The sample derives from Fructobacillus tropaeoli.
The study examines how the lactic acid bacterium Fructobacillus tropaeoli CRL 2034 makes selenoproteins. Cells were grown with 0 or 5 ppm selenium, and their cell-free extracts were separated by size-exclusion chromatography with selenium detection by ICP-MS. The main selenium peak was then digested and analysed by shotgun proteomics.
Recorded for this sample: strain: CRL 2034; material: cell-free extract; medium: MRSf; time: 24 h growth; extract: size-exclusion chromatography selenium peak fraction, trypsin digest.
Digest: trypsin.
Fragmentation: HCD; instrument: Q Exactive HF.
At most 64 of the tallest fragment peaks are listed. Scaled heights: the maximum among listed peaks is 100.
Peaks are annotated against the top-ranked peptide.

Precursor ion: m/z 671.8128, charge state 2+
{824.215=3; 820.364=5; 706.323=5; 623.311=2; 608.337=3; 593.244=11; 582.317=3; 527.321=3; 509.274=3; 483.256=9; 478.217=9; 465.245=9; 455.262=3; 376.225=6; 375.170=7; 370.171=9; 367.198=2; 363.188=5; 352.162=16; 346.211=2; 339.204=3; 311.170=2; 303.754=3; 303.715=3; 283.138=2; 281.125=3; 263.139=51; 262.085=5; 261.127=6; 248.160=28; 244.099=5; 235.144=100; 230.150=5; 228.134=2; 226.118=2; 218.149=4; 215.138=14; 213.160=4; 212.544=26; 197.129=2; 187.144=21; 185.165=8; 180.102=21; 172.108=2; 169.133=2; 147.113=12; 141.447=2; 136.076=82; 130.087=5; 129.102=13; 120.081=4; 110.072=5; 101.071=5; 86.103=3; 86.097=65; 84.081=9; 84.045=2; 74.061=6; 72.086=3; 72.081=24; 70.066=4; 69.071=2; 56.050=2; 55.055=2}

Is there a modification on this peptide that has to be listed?
Modified: yes (oxidation on M4).

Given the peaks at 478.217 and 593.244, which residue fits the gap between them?
The separation is 115.027, consistent with aspartate (D) at residue mass 115.027.

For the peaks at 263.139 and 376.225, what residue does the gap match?
The gap amounts to 113.086; the matching residue is leucine or isoleucine (L/I) at residue mass 113.084.

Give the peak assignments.
147.113 -> y1 +K, 248.160 -> y2 +T, 363.188 -> y3 +D, 478.217 -> y4 +D, 593.244 -> y5 +D, 706.323 -> y6 +L, 820.364 -> y7 +N, 263.139 -> b2 +YV, 376.225 -> b3 +I, 129.102 -> y1-H2O, 130.087 -> y1-NH3, 230.150 -> y2-H2O, 235.144 -> a2, 185.165 -> internal VI-CO, 213.160 -> internal VI, 228.134 -> internal NL, 261.127 -> internal IM[+15.9949], 262.085 -> internal M[+15.9949]N, 375.170 -> internal IM[+15.9949]N, 72.081 -> V immonium, 74.061 -> T immonium, 84.081 -> K-NH3 immonium, 86.097 -> L/I immonium, 136.076 -> Y immonium

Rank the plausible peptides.
YVIM[+15.9949]NLDDDTK (prob. 0.99)
Probably mixed in: TLVDGHLVYQAK [z=2] - 215.138 -> b2, 218.149 -> y2, 346.211 -> y3, 509.274 -> y4, 608.337 -> y5, 623.311 -> b6